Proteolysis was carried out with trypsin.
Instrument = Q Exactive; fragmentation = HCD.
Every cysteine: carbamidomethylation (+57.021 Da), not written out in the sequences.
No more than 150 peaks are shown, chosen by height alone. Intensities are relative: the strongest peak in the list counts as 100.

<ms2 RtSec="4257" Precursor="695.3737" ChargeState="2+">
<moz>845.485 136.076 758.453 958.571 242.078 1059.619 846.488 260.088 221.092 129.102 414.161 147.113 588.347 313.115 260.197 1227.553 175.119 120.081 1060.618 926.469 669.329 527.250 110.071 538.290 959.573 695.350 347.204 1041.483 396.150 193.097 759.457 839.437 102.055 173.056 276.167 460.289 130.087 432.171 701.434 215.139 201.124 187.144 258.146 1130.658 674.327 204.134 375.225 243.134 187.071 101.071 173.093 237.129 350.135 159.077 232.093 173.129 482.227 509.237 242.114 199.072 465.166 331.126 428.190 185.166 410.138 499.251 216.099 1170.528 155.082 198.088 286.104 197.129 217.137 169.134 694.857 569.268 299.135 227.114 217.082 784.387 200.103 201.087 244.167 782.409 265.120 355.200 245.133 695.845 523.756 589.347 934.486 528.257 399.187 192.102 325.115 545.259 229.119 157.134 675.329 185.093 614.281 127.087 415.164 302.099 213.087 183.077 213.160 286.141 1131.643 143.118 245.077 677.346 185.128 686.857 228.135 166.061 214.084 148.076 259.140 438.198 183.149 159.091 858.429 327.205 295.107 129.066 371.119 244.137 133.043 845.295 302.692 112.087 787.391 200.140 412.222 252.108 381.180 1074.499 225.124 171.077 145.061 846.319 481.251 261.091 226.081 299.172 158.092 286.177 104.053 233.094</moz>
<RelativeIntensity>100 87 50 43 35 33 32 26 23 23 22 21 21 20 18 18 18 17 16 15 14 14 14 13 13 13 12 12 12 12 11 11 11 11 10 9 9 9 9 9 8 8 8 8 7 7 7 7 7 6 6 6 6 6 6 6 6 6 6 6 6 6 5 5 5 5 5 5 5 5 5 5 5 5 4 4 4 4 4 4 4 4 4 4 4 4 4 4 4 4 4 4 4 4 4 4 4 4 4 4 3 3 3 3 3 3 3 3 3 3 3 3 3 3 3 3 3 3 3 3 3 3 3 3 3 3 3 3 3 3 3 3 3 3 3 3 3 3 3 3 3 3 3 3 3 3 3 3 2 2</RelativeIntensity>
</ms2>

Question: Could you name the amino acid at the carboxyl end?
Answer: Arginine, i.e. R.

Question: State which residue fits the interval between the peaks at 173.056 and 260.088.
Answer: Spacing 87.032 -> serine (S), residue mass 87.032.

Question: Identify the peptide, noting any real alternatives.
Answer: DGSATLSGIQLATR (confidence 99%)

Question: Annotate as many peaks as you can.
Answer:
ion	m/z
y_8+	845.49
y_7+	758.45
y_9+	958.57
b_3-H2O+	242.08
y_10+	1059.62
y_8+ isotope	846.49
b_3+	260.09
b_5-H2O+	414.16
y_5+	588.35
b_4-H2O+	313.12
y_1+	175.12
y_10+ isotope	1060.62
b_6-H2O+	527.25
y_9+ isotope	959.57
y_3+	347.20
y_7+ isotope	759.46
b_2+	173.06
y_2+	276.17
y_4+	460.29
b_5+	432.17
y_6+	701.43
int TL	215.14
int LS	201.12
int TL-CO	187.14
int LSG	258.15
y_11+	1130.66
Q immonium	101.07
int AT	173.09
int SA	159.08
a_3+	232.09
int LS-CO	173.13
b_4+	331.13
int GSA	216.10
int AT-H2O	155.08
int GSA-H2O	198.09
int TL-H2O	197.13
b_9-H2O+	784.39
y_5+ isotope	589.35
b_6-H2O+ isotope	528.26
b_6+	545.26
int LA-CO	157.13
b_7-H2O+	614.28
b_5-H2O+ isotope	415.16
int LA	185.13
precursor-NH3++	686.86
y_2-NH3+	259.14
R-NH3 immonium	112.09
a_2+	145.06
b_3+ isotope	261.09
int GIQ	299.17
y_1-NH3+	158.09
int ATL	286.18
Looks chimeric with: YGEDSGLMYDLK, charge 2, m/z 695.81; its peaks: y_1+ 147.11, b_2+ 221.09, y_2+ 260.20, b_3+ 350.14, y_3+ 375.23, b_4+ 465.17, y_4+ 538.29, y_5+ 669.33, y_6+ 782.41, y_7+ 839.44, y_8+ 926.47, y_10+ 1170.53, y_11+ 1227.55